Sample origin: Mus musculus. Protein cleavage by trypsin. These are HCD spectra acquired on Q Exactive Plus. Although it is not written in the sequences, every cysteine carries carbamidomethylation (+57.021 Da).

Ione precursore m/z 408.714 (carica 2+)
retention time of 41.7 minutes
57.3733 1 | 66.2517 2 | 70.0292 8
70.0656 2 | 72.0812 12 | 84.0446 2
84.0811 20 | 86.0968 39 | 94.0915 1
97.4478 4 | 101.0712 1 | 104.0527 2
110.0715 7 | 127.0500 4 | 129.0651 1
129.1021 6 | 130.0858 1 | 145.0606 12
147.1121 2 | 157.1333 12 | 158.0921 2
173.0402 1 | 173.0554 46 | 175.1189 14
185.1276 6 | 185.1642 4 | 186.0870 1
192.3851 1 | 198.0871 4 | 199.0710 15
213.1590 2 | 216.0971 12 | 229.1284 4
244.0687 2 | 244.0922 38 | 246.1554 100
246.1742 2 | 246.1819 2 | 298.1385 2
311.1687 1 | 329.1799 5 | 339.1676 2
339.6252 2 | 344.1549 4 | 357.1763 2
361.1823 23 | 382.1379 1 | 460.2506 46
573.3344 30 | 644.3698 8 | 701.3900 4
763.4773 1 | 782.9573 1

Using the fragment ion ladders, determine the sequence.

A precursor at m/z 408.714 with charge 2+ means a neutral mass of 815.413 Da.

y-ion ladder, read starting at the C-terminus, from H2O plus a proton (19.018):
y1 175.1189: +156.1011 = R
y2 246.1554: +71.0365 = A
y3 361.1823: +115.0269 = D
y4 460.2506: +99.0683 = V
y5 573.3344: +113.0838 = L/I
y6 644.3698: +71.0354 = A
y7 701.3900: +57.0202 = G
Whole peptide (MH+) minus the last y ion: 115.03 = perhaps D

b series, N-terminal residue first, counted from a proton (1.007):
b2 173.0554: +172.0481 = a gap that may be D + G (this step gives no order)
b3 244.0922: +71.0368 = A
b4 357.1763: +113.0841 = L/I

Putting the steps together: <gap 115.03>GALVDAR. This is not a full sequence. Read L as L or I.

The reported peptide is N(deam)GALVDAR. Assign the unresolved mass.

115.03 Da is N(deam), whose residues add up to 115.027.
Whole peptide: calculated 815.414 Da, measured 815.413.

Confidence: firm
Labelled peaks: 246.1554 -> y2, 173.0554 -> b2, 460.2506 -> y4, 86.0968 -> L/I immonium, 244.0922 -> b3, 573.3344 -> y5, 361.1823 -> y3, 175.1189 -> y1, 216.0971 -> a3, 72.0812 -> V immonium, 145.0606 -> a2, 157.1333 -> internal-AL-CO, 644.3698 -> y6, 185.1276 -> internal-AL, 329.1799 -> a4, 185.1642 -> internal-LV-CO, 701.3900 -> y7, 344.1549 -> y3-NH3, 229.1284 -> y2-NH3, 213.1590 -> internal-LV, 357.1763 -> b4, 158.0921 -> y1-NH3, 339.1676 -> b4-H2O, 101.0712 -> internal-GA-CO, 129.0651 -> internal-GA